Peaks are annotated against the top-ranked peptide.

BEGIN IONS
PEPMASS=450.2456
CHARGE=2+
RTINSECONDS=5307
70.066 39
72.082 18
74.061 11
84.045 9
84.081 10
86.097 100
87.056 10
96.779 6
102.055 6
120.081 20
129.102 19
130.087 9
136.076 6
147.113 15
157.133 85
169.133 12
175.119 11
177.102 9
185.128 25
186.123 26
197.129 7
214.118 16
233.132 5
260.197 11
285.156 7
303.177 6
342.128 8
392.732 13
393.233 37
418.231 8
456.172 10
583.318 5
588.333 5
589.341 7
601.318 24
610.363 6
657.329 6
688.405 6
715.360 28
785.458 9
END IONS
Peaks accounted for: 147.113 y1, 260.197 y2, 601.318 y5, 715.360 y6, 185.128 b2, 129.102 y1-H2O, 130.087 y1-NH3, 157.133 a2, 342.128 internal-PED, 456.172 internal-NPED, 70.066 imm. P, 84.045 imm. E-H2O, 84.081 imm. K-NH3, 86.097 imm. L/I, 87.056 imm. N, 102.055 imm. E
Candidates, best first: {"AINPEDLK": "95%"}
Modifications: none | Chemical formula: C39H66N10O14 | Precursor mass error: +0.7 ppm

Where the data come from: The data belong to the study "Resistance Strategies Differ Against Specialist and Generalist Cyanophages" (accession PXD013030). Conditions of this sample: organism: Synechococcus; treatment: cyanophage infection. Protein digestion was performed with trypsin. Fragmentation was carried out by HCD, with Q Exactive as the instrument.